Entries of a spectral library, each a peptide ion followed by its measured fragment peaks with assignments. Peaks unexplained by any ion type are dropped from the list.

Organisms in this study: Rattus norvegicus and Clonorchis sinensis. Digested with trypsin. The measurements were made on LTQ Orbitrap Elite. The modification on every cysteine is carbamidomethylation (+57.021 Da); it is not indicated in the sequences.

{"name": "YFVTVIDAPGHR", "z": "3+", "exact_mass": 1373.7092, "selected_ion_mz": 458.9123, "masses": [136.076,120.081,283.144,537.289,173.128,466.252,175.119,311.139,201.123,765.399,369.200,652.315,449.225,219.149,110.071,233.629,183.113,247.144,295.150,195.088,229.117,312.180,864.470,185.165,352.174,141.103,169.097,493.246,292.141,520.264,965.517,213.161,410.208,158.093], "heights": [100,69,54,47,47,44,38,28,27,23,19,18,17,17,16,15,13,13,9,7,7,7,7,7,7,6,6,6,5,5,5,5,4,3], "annotation": ["immonium Y","immonium F","a2","y5","VT-28 internal","y4","y1","b2","VT internal","y7","y3","y6","y4-17","FV-28 internal","immonium H","y4^2","VT-18 internal","FV internal","y2-17","GH internal","ID internal","y2","y8","VI-28 internal","y3-17","AP-28 internal","AP internal","b4-18","PGH internal","y5-17","y9","VI internal","b3","y1-17"]}
Estimated confidence: firm, 99%